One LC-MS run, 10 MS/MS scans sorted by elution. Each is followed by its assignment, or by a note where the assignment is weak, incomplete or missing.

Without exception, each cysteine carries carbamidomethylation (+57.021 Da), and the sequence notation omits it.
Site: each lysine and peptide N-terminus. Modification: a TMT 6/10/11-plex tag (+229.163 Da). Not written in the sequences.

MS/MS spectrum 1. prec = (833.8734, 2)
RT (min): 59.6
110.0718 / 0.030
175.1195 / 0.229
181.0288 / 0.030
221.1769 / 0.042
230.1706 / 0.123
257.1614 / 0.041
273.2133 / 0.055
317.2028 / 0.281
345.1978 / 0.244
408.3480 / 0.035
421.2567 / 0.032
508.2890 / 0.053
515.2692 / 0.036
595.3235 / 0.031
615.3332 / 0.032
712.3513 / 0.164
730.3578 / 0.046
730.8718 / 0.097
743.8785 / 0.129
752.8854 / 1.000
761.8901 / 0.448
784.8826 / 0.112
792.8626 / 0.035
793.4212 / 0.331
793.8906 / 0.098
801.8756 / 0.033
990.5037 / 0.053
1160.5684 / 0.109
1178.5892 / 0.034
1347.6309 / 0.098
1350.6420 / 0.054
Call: DM[+15.9949]SQS[+79.9663]PTSSFVR
Match probability: 0.90
Other candidates: DM[+15.9949]S[+79.9663]QSPTSSFVR (0.05)
The peaks do not settle the modification site.
Interpreted peaks (best match):
110.0718 / 0.030 <n/a>
175.1195 / 0.229 <y1>
181.0288 / 0.030 <n/a>
221.1769 / 0.042 <n/a>
230.1706 / 0.123 <tag ion>
257.1614 / 0.041 <y2-NH3>
273.2133 / 0.055 <n/a>
317.2028 / 0.281 <a1>
345.1978 / 0.244 <b1>
408.3480 / 0.035 <n/a>
421.2567 / 0.032 <y3>
508.2890 / 0.053 <y4>
515.2692 / 0.036 <b3-CH4SO>
595.3235 / 0.031 <y5>
615.3332 / 0.032 <n/a>
712.3513 / 0.164 <n/a>
730.3578 / 0.046 <n/a>
730.8718 / 0.097 <n/a>
743.8785 / 0.129 <n/a>
752.8854 / 1.000 <n/a>
761.8901 / 0.448 <n/a>
784.8826 / 0.112 <parent-H3PO4++>
792.8626 / 0.035 <n/a>
793.4212 / 0.331 <y7>
793.8906 / 0.098 <n/a>
801.8756 / 0.033 <parent-CH4SO++>
990.5037 / 0.053 <y9-H3PO4>
1160.5684 / 0.109 <n/a>
1178.5892 / 0.034 <n/a>
1347.6309 / 0.098 <n/a>
1350.6420 / 0.054 <n/a>

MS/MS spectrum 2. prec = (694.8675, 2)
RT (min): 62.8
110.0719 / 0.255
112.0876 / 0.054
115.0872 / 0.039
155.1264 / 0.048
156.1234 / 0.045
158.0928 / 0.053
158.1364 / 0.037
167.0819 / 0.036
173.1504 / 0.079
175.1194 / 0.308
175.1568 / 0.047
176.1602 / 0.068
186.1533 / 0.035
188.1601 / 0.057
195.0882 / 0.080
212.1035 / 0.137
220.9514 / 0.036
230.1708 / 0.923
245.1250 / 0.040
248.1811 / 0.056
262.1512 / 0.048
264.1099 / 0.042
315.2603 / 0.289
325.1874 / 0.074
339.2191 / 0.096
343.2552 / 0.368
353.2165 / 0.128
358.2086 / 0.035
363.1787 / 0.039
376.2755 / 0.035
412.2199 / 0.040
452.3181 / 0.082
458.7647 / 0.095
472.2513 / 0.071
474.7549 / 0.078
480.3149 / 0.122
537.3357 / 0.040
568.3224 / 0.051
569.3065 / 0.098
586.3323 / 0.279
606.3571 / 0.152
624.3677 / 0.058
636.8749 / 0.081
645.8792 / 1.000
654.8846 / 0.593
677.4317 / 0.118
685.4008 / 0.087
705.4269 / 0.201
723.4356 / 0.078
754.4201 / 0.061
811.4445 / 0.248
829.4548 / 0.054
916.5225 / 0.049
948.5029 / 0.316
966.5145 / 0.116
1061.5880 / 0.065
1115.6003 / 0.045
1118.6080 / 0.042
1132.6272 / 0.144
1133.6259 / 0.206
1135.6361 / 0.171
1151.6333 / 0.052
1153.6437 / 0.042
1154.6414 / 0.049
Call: LHGS[+79.9663]VPNLSR
Match probability: 0.99
Interpreted peaks:
110.0719 / 0.255 <immonium H>
112.0876 / 0.054 <immonium R-NH3>
115.0872 / 0.039 <n/a>
155.1264 / 0.048 <n/a>
156.1234 / 0.045 <n/a>
158.0928 / 0.053 <y1-NH3>
158.1364 / 0.037 <n/a>
167.0819 / 0.036 <n/a>
173.1504 / 0.079 <n/a>
175.1194 / 0.308 <y1>
175.1568 / 0.047 <n/a>
176.1602 / 0.068 <n/a>
186.1533 / 0.035 <n/a>
188.1601 / 0.057 <n/a>
195.0882 / 0.080 <HG internal>
212.1035 / 0.137 <PN internal>
220.9514 / 0.036 <n/a>
230.1708 / 0.923 <tag ion>
245.1250 / 0.040 <y2-NH3>
248.1811 / 0.056 <n/a>
262.1512 / 0.048 <y2>
264.1099 / 0.042 <n/a>
315.2603 / 0.289 <a1>
325.1874 / 0.074 <PNL internal>
339.2191 / 0.096 <n/a>
343.2552 / 0.368 <b1>
353.2165 / 0.128 <b5-H3PO4++>
358.2086 / 0.035 <y3-NH3>
363.1787 / 0.039 <n/a>
376.2755 / 0.035 <n/a>
412.2199 / 0.040 <PNLS internal>
452.3181 / 0.082 <a2>
458.7647 / 0.095 <b7-H3PO4++>
472.2513 / 0.071 <y4-NH3>
474.7549 / 0.078 <y9-H3PO4++>
480.3149 / 0.122 <b2>
537.3357 / 0.040 <b3>
568.3224 / 0.051 <y5-H2O>
569.3065 / 0.098 <y5-NH3>
586.3323 / 0.279 <y5>
606.3571 / 0.152 <b4-H3PO4>
624.3677 / 0.058 <n/a>
636.8749 / 0.081 <n/a>
645.8792 / 1.000 <parent-H3PO4++>
654.8846 / 0.593 <n/a>
677.4317 / 0.118 <n/a>
685.4008 / 0.087 <y6>
705.4269 / 0.201 <b5-H3PO4>
723.4356 / 0.078 <n/a>
754.4201 / 0.061 <y7-H3PO4>
811.4445 / 0.248 <y8-H3PO4>
829.4548 / 0.054 <n/a>
916.5225 / 0.049 <b7-H3PO4>
948.5029 / 0.316 <y9-H3PO4>
966.5145 / 0.116 <n/a>
1061.5880 / 0.065 <n/a>
1115.6003 / 0.045 <n/a>
1118.6080 / 0.042 <n/a>
1132.6272 / 0.144 <n/a>
1133.6259 / 0.206 <n/a>
1135.6361 / 0.171 <n/a>
1151.6333 / 0.052 <n/a>
1153.6437 / 0.042 <n/a>
1154.6414 / 0.049 <n/a>

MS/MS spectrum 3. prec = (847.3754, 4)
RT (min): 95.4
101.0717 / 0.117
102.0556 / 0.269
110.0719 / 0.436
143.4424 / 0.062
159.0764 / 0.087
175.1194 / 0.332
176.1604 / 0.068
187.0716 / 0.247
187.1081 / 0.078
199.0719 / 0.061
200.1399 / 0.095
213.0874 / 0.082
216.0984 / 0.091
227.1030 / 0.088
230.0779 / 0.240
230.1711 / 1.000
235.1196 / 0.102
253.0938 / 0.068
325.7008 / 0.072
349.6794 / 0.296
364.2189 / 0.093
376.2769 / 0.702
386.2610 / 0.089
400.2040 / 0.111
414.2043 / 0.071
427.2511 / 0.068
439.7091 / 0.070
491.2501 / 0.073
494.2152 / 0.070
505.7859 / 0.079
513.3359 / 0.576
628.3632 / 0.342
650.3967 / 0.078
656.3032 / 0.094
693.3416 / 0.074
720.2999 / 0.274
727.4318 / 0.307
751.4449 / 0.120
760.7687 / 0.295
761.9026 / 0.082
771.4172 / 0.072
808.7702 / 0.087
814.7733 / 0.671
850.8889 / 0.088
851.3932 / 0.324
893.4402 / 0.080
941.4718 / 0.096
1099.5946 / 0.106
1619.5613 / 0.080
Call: M[+15.9949]NCS[+79.9663]PTSQIDNIGEEEMDASTTHHK
Match probability: 0.85
Interpreted peaks:
101.0717 / 0.117 <immonium Q>
102.0556 / 0.269 <immonium E>
110.0719 / 0.436 <immonium H>
143.4424 / 0.062 <n/a>
159.0764 / 0.087 <n/a>
175.1194 / 0.332 <n/a>
176.1604 / 0.068 <n/a>
187.0716 / 0.247 <n/a>
187.1081 / 0.078 <n/a>
199.0719 / 0.061 <n/a>
200.1399 / 0.095 <n/a>
213.0874 / 0.082 <n/a>
216.0984 / 0.091 <n/a>
227.1030 / 0.088 <n/a>
230.0779 / 0.240 <n/a>
230.1711 / 1.000 <tag ion>
235.1196 / 0.102 <n/a>
253.0938 / 0.068 <n/a>
325.7008 / 0.072 <y3++>
349.6794 / 0.296 <n/a>
364.2189 / 0.093 <n/a>
376.2769 / 0.702 <y1>
386.2610 / 0.089 <n/a>
400.2040 / 0.111 <n/a>
414.2043 / 0.071 <n/a>
427.2511 / 0.068 <b2-CH4SO>
439.7091 / 0.070 <n/a>
491.2501 / 0.073 <b2>
494.2152 / 0.070 <n/a>
505.7859 / 0.079 <y7++>
513.3359 / 0.576 <y2>
628.3632 / 0.342 <n/a>
650.3967 / 0.078 <y3>
656.3032 / 0.094 <n/a>
693.3416 / 0.074 <y10++>
720.2999 / 0.274 <b4-H3PO4>
727.4318 / 0.307 <n/a>
751.4449 / 0.120 <y4>
760.7687 / 0.295 <n/a>
761.9026 / 0.082 <n/a>
771.4172 / 0.072 <n/a>
808.7702 / 0.087 <n/a>
814.7733 / 0.671 <n/a>
850.8889 / 0.088 <y13++>
851.3932 / 0.324 <n/a>
893.4402 / 0.080 <n/a>
941.4718 / 0.096 <n/a>
1099.5946 / 0.106 <n/a>
1619.5613 / 0.080 <n/a>

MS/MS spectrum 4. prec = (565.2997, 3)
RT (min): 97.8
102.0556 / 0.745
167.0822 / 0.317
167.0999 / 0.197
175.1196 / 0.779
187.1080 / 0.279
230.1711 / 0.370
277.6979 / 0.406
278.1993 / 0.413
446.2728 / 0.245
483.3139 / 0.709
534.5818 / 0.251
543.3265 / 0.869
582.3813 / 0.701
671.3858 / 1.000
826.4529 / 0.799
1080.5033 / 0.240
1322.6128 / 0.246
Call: ALS[+79.9663]VEDVGAPSLAR
Match probability: 0.99
Interpreted peaks:
102.0556 / 0.745 <immonium E>
167.0822 / 0.317 <n/a>
167.0999 / 0.197 <n/a>
175.1196 / 0.779 <y1>
187.1080 / 0.279 <n/a>
230.1711 / 0.370 <tag ion>
277.6979 / 0.406 <n/a>
278.1993 / 0.413 <n/a>
446.2728 / 0.245 <y4>
483.3139 / 0.709 <b3-H3PO4>
534.5818 / 0.251 <n/a>
543.3265 / 0.869 <y5>
582.3813 / 0.701 <b4-H3PO4>
671.3858 / 1.000 <y7>
826.4529 / 0.799 <b6-H3PO4>
1080.5033 / 0.240 <n/a>
1322.6128 / 0.246 <n/a>

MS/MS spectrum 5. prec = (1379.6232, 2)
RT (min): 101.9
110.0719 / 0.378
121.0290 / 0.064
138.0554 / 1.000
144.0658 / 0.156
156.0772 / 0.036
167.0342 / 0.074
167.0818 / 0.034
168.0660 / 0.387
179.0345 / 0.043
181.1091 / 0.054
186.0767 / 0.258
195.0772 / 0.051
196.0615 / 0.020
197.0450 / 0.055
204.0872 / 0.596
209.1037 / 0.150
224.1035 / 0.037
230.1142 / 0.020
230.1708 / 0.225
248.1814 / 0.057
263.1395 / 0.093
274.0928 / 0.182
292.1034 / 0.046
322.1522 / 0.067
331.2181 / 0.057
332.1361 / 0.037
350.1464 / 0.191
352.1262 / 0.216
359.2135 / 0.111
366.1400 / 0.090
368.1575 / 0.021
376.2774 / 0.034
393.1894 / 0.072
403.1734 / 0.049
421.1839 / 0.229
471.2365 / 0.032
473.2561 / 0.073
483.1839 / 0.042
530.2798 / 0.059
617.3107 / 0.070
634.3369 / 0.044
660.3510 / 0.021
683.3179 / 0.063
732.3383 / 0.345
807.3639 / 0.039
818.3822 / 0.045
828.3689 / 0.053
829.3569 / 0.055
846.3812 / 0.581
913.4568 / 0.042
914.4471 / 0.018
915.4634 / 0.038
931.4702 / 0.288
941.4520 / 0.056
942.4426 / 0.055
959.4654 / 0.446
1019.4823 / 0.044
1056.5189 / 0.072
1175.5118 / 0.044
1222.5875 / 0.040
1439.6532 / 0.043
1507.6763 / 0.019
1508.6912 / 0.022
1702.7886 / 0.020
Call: ENGSDNLPPS[+79.9663]PGSGDQTLPDHAPF
Match probability: 0.70
Other candidates: ENGSDNLPPSPGS[+79.9663]GDQTLPDHAPF (0.15); ENGSDNLPPSPGSGDQT[+79.9663]LPDHAPF (0.15)
The peaks do not settle the modification site.
Interpreted peaks (best match):
110.0719 / 0.378 <immonium H>
121.0290 / 0.064 <n/a>
138.0554 / 1.000 <n/a>
144.0658 / 0.156 <n/a>
156.0772 / 0.036 <n/a>
167.0342 / 0.074 <n/a>
167.0818 / 0.034 <n/a>
168.0660 / 0.387 <n/a>
179.0345 / 0.043 <n/a>
181.1091 / 0.054 <n/a>
186.0767 / 0.258 <n/a>
195.0772 / 0.051 <n/a>
196.0615 / 0.020 <n/a>
197.0450 / 0.055 <n/a>
204.0872 / 0.596 <n/a>
209.1037 / 0.150 <n/a>
224.1035 / 0.037 <n/a>
230.1142 / 0.020 <n/a>
230.1708 / 0.225 <tag ion>
248.1814 / 0.057 <n/a>
263.1395 / 0.093 <y2>
274.0928 / 0.182 <n/a>
292.1034 / 0.046 <n/a>
322.1522 / 0.067 <n/a>
331.2181 / 0.057 <a1>
332.1361 / 0.037 <n/a>
350.1464 / 0.191 <PDH internal>
352.1262 / 0.216 <n/a>
359.2135 / 0.111 <b1>
366.1400 / 0.090 <n/a>
368.1575 / 0.021 <n/a>
376.2774 / 0.034 <n/a>
393.1894 / 0.072 <n/a>
403.1734 / 0.049 <n/a>
421.1839 / 0.229 <PDHA internal>
471.2365 / 0.032 <y4>
473.2561 / 0.073 <b2>
483.1839 / 0.042 <n/a>
530.2798 / 0.059 <b3>
617.3107 / 0.070 <b4>
634.3369 / 0.044 <n/a>
660.3510 / 0.021 <n/a>
683.3179 / 0.063 <y6>
732.3383 / 0.345 <b5>
807.3639 / 0.039 <n/a>
818.3822 / 0.045 <a6>
828.3689 / 0.053 <b6-H2O>
829.3569 / 0.055 <b6-NH3>
846.3812 / 0.581 <b6>
913.4568 / 0.042 <n/a>
914.4471 / 0.018 <n/a>
915.4634 / 0.038 <n/a>
931.4702 / 0.288 <a7>
941.4520 / 0.056 <b7-H2O>
942.4426 / 0.055 <b7-NH3>
959.4654 / 0.446 <b7>
1019.4823 / 0.044 <n/a>
1056.5189 / 0.072 <b8>
1175.5118 / 0.044 <n/a>
1222.5875 / 0.040 <b10-H3PO4>
1439.6532 / 0.043 <n/a>
1507.6763 / 0.019 <y15-H3PO4>
1508.6912 / 0.022 <y15-H3PO4 isotope>
1702.7886 / 0.020 <n/a>

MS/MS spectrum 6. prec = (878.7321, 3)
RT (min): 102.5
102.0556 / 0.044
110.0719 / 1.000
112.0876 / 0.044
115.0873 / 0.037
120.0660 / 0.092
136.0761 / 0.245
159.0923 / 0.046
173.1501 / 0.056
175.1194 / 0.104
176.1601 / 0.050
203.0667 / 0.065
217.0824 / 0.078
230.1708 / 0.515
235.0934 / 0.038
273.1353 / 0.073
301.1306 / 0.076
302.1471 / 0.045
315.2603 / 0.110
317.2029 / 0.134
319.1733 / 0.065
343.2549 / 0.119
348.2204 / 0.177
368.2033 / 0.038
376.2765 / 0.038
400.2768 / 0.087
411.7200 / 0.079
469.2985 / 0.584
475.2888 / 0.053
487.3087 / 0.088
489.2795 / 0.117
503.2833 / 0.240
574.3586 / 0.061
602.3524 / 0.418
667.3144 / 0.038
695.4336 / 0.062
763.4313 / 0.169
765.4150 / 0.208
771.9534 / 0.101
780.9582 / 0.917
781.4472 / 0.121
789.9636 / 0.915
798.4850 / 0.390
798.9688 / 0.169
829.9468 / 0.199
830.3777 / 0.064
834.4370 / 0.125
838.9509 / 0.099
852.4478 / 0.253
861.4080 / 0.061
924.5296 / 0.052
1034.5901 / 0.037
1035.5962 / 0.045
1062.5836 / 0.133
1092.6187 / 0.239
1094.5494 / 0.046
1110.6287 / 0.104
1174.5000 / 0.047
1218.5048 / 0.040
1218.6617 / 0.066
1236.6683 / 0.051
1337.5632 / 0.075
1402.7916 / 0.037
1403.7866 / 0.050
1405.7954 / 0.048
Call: SWVYSPLHYSARPAS[+79.9663]DGESDT
Match probability: 0.55
Other candidates: SWVYSPLHYS[+79.9663]ARPASDGESDT (0.35); SWVYSPLHYSARPASDGES[+79.9663]DT (0.05)
The peaks do not settle the modification site.
Interpreted peaks (best match):
102.0556 / 0.044 <y1-H2O>
110.0719 / 1.000 <immonium H>
112.0876 / 0.044 <immonium R-NH3>
115.0873 / 0.037 <n/a>
120.0660 / 0.092 <y1>
136.0761 / 0.245 <immonium Y>
159.0923 / 0.046 <immonium W>
173.1501 / 0.056 <n/a>
175.1194 / 0.104 <n/a>
176.1601 / 0.050 <n/a>
203.0667 / 0.065 <n/a>
217.0824 / 0.078 <y2-H2O>
230.1708 / 0.515 <tag ion>
235.0934 / 0.038 <y2>
273.1353 / 0.073 <n/a>
301.1306 / 0.076 <n/a>
302.1471 / 0.045 <n/a>
315.2603 / 0.110 <n/a>
317.2029 / 0.134 <b1>
319.1733 / 0.065 <n/a>
343.2549 / 0.119 <n/a>
348.2204 / 0.177 <n/a>
368.2033 / 0.038 <n/a>
376.2765 / 0.038 <n/a>
400.2768 / 0.087 <n/a>
411.7200 / 0.079 <n/a>
469.2985 / 0.584 <n/a>
475.2888 / 0.053 <a2>
487.3087 / 0.088 <n/a>
489.2795 / 0.117 <n/a>
503.2833 / 0.240 <b2>
574.3586 / 0.061 <a3>
602.3524 / 0.418 <b3>
667.3144 / 0.038 <n/a>
695.4336 / 0.062 <n/a>
763.4313 / 0.169 <n/a>
765.4150 / 0.208 <b4>
771.9534 / 0.101 <n/a>
780.9582 / 0.917 <n/a>
781.4472 / 0.121 <n/a>
789.9636 / 0.915 <n/a>
798.4850 / 0.390 <n/a>
798.9688 / 0.169 <n/a>
829.9468 / 0.199 <n/a>
830.3777 / 0.064 <n/a>
834.4370 / 0.125 <b5-H2O>
838.9509 / 0.099 <b12++>
852.4478 / 0.253 <b5>
861.4080 / 0.061 <n/a>
924.5296 / 0.052 <n/a>
1034.5901 / 0.037 <a7>
1035.5962 / 0.045 <a7 isotope>
1062.5836 / 0.133 <b7>
1092.6187 / 0.239 <n/a>
1094.5494 / 0.046 <n/a>
1110.6287 / 0.104 <n/a>
1174.5000 / 0.047 <y12-H3PO4>
1218.5048 / 0.040 <n/a>
1218.6617 / 0.066 <n/a>
1236.6683 / 0.051 <n/a>
1337.5632 / 0.075 <y13-H3PO4>
1402.7916 / 0.037 <n/a>
1403.7866 / 0.050 <n/a>
1405.7954 / 0.048 <n/a>

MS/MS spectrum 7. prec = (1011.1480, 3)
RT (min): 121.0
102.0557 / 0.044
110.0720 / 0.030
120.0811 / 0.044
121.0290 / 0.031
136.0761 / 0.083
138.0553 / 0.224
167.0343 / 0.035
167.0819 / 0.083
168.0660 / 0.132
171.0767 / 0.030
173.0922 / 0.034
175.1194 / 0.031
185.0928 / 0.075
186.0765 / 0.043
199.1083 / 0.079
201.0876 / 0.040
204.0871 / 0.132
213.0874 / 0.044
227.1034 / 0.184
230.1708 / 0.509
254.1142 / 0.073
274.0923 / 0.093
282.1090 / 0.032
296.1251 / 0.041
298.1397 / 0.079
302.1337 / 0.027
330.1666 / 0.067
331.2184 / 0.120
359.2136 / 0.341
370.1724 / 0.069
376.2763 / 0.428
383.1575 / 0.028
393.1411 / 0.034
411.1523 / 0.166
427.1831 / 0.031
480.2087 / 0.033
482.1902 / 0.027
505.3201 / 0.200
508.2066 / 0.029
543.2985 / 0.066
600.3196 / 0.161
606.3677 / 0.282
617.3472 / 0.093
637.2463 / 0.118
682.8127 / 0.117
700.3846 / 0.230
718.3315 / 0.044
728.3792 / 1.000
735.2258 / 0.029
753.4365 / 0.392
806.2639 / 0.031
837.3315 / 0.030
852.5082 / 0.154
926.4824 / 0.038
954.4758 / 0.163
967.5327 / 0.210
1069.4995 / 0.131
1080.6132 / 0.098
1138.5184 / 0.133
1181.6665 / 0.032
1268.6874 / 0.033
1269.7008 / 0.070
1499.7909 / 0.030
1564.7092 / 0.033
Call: EPSGQPEDS[+79.9663]PEAETSTLDVFTEK
Match probability: 0.99
Interpreted peaks:
102.0557 / 0.044 <immonium E>
110.0720 / 0.030 <n/a>
120.0811 / 0.044 <immonium F>
121.0290 / 0.031 <n/a>
136.0761 / 0.083 <n/a>
138.0553 / 0.224 <n/a>
167.0343 / 0.035 <n/a>
167.0819 / 0.083 <PS-H2O internal>
168.0660 / 0.132 <n/a>
171.0767 / 0.030 <n/a>
173.0922 / 0.034 <EA-CO internal>
175.1194 / 0.031 <n/a>
185.0928 / 0.075 <PS internal>
186.0765 / 0.043 <n/a>
199.1083 / 0.079 <PE-CO internal>
201.0876 / 0.040 <EA internal>
204.0871 / 0.132 <n/a>
213.0874 / 0.044 <n/a>
227.1034 / 0.184 <PE internal>
230.1708 / 0.509 <tag ion>
254.1142 / 0.073 <n/a>
274.0923 / 0.093 <n/a>
282.1090 / 0.032 <n/a>
296.1251 / 0.041 <n/a>
298.1397 / 0.079 <PEA internal>
302.1337 / 0.027 <AET internal>
330.1666 / 0.067 <TLD internal>
331.2184 / 0.120 <a1>
359.2136 / 0.341 <b1>
370.1724 / 0.069 <PSGQ internal>
376.2763 / 0.428 <y1>
383.1575 / 0.028 <n/a>
393.1411 / 0.034 <n/a>
411.1523 / 0.166 <n/a>
427.1831 / 0.031 <PEAE internal>
480.2087 / 0.033 <n/a>
482.1902 / 0.027 <n/a>
505.3201 / 0.200 <y2>
508.2066 / 0.029 <n/a>
543.2985 / 0.066 <b3>
600.3196 / 0.161 <b4>
606.3677 / 0.282 <y3>
617.3472 / 0.093 <n/a>
637.2463 / 0.118 <n/a>
682.8127 / 0.117 <n/a>
700.3846 / 0.230 <a5>
718.3315 / 0.044 <n/a>
728.3792 / 1.000 <b5>
735.2258 / 0.029 <PEDS[+79.9663]PE internal>
753.4365 / 0.392 <y4>
806.2639 / 0.031 <n/a>
837.3315 / 0.030 <n/a>
852.5082 / 0.154 <y5>
926.4824 / 0.038 <a7>
954.4758 / 0.163 <b7>
967.5327 / 0.210 <y6>
1069.4995 / 0.131 <b8>
1080.6132 / 0.098 <y7>
1138.5184 / 0.133 <b9-H3PO4>
1181.6665 / 0.032 <y8>
1268.6874 / 0.033 <y9>
1269.7008 / 0.070 <n/a>
1499.7909 / 0.030 <n/a>
1564.7092 / 0.033 <b13-H3PO4>

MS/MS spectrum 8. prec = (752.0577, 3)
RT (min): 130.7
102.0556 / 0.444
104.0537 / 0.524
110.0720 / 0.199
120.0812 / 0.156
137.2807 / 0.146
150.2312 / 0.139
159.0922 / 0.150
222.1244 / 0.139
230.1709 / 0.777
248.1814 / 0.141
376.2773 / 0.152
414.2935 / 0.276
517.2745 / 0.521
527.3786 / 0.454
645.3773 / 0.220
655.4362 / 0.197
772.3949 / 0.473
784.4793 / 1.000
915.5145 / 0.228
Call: LAIQEMVSLTS[+79.9663]PSAPASSR
Match probability: 0.65
Other candidates: LAIQEMVS[+79.9663]LTSPSAPASSR (0.15); LAIQEMVSLT[+79.9663]SPSAPASSR (0.10)
The peaks do not settle the modification site.
Interpreted peaks (best match):
102.0556 / 0.444 <immonium E>
104.0537 / 0.524 <immonium M>
110.0720 / 0.199 <n/a>
120.0812 / 0.156 <n/a>
137.2807 / 0.146 <n/a>
150.2312 / 0.139 <n/a>
159.0922 / 0.150 <n/a>
222.1244 / 0.139 <n/a>
230.1709 / 0.777 <tag ion>
248.1814 / 0.141 <n/a>
376.2773 / 0.152 <n/a>
414.2935 / 0.276 <b2>
517.2745 / 0.521 <y5>
527.3786 / 0.454 <b3>
645.3773 / 0.220 <n/a>
655.4362 / 0.197 <b4>
772.3949 / 0.473 <y8>
784.4793 / 1.000 <b5>
915.5145 / 0.228 <b6>

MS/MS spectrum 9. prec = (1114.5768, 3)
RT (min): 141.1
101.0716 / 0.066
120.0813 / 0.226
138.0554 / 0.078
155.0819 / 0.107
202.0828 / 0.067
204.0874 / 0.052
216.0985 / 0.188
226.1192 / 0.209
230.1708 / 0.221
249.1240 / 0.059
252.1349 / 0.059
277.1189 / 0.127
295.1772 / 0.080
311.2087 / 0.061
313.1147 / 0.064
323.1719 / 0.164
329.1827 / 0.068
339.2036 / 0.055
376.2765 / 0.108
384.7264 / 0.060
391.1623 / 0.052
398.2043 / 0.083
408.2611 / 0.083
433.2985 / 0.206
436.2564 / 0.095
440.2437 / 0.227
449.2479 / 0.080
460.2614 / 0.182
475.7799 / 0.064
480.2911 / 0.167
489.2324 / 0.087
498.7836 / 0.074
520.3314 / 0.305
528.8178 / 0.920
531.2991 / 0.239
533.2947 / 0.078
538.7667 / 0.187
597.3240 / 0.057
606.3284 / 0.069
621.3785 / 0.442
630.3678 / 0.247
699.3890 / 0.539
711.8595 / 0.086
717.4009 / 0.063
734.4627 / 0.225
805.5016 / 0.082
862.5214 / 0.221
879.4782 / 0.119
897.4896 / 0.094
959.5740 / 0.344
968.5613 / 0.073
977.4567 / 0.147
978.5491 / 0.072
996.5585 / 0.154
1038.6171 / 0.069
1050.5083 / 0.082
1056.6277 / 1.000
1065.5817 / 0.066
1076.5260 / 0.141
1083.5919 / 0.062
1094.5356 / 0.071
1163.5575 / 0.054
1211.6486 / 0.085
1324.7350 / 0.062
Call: TEAVS[+79.9663]PTVSQLSAVFENSEPPGALTSGK
Match probability: 0.98
Interpreted peaks:
101.0716 / 0.066 <immonium Q>
120.0813 / 0.226 <immonium F>
138.0554 / 0.078 <n/a>
155.0819 / 0.107 <PG internal>
202.0828 / 0.067 <NS internal>
204.0874 / 0.052 <n/a>
216.0985 / 0.188 <SQ internal>
226.1192 / 0.209 <PGA internal>
230.1708 / 0.221 <tag ion>
249.1240 / 0.059 <FE-CO internal>
252.1349 / 0.059 <PPG internal>
277.1189 / 0.127 <FE internal>
295.1772 / 0.080 <n/a>
311.2087 / 0.061 <n/a>
313.1147 / 0.064 <n/a>
323.1719 / 0.164 <PPGA internal>
329.1827 / 0.068 <SQL internal>
339.2036 / 0.055 <PGAL internal>
376.2765 / 0.108 <y1>
384.7264 / 0.060 <n/a>
391.1623 / 0.052 <FEN internal>
398.2043 / 0.083 <n/a>
408.2611 / 0.083 <n/a>
433.2985 / 0.206 <y2>
436.2564 / 0.095 <PPGAL internal>
440.2437 / 0.227 <n/a>
449.2479 / 0.080 <n/a>
460.2614 / 0.182 <b2>
475.7799 / 0.064 <n/a>
480.2911 / 0.167 <y8++>
489.2324 / 0.087 <n/a>
498.7836 / 0.074 <n/a>
520.3314 / 0.305 <y3>
528.8178 / 0.920 <y9++>
531.2991 / 0.239 <b3>
533.2947 / 0.078 <n/a>
538.7667 / 0.187 <n/a>
597.3240 / 0.057 <n/a>
606.3284 / 0.069 <n/a>
621.3785 / 0.442 <y4>
630.3678 / 0.247 <b4>
699.3890 / 0.539 <b5-H3PO4>
711.8595 / 0.086 <n/a>
717.4009 / 0.063 <n/a>
734.4627 / 0.225 <y5>
805.5016 / 0.082 <y6>
862.5214 / 0.221 <y7>
879.4782 / 0.119 <n/a>
897.4896 / 0.094 <b7-H3PO4>
959.5740 / 0.344 <y8>
968.5613 / 0.073 <n/a>
977.4567 / 0.147 <b7-H2O>
978.5491 / 0.072 <n/a>
996.5585 / 0.154 <b8-H3PO4>
1038.6171 / 0.069 <y9-H2O>
1050.5083 / 0.082 <n/a>
1056.6277 / 1.000 <y9>
1065.5817 / 0.066 <n/a>
1076.5260 / 0.141 <b8-H2O>
1083.5919 / 0.062 <b9-H3PO4>
1094.5356 / 0.071 <b8>
1163.5575 / 0.054 <b9-H2O>
1211.6486 / 0.085 <b10-H3PO4>
1324.7350 / 0.062 <b11-H3PO4>

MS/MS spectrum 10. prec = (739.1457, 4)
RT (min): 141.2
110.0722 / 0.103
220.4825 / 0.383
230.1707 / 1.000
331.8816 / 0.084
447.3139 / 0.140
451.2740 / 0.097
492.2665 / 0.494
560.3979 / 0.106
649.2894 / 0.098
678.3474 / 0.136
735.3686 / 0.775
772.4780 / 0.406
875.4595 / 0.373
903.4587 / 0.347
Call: FDWGPAPPTTFKPNS[+79.9663]PDLAK
Match probability: 0.75
Other candidates: FDWGPAPPT[+79.9663]TFKPNSPDLAK (0.05); FDWGPAPPTT[+79.9663]FKPNSPDLAK (0.05)
The peaks do not settle the modification site.
Interpreted peaks (best match):
110.0722 / 0.103 <n/a>
220.4825 / 0.383 <n/a>
230.1707 / 1.000 <tag ion>
331.8816 / 0.084 <n/a>
447.3139 / 0.140 <y2>
451.2740 / 0.097 <n/a>
492.2665 / 0.494 <b2>
560.3979 / 0.106 <y3>
649.2894 / 0.098 <n/a>
678.3474 / 0.136 <b3>
735.3686 / 0.775 <b4>
772.4780 / 0.406 <y5>
875.4595 / 0.373 <a6>
903.4587 / 0.347 <b6>

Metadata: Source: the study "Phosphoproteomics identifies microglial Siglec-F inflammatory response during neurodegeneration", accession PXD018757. This sample is of Mus musculus origin. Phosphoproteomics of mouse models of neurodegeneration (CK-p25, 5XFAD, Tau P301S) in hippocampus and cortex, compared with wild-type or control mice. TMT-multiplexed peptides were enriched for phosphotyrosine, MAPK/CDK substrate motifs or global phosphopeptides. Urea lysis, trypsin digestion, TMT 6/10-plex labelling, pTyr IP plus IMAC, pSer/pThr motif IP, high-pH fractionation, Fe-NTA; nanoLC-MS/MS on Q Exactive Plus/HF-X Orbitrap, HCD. Proteolytic enzyme: trypsin. These are HCD spectra.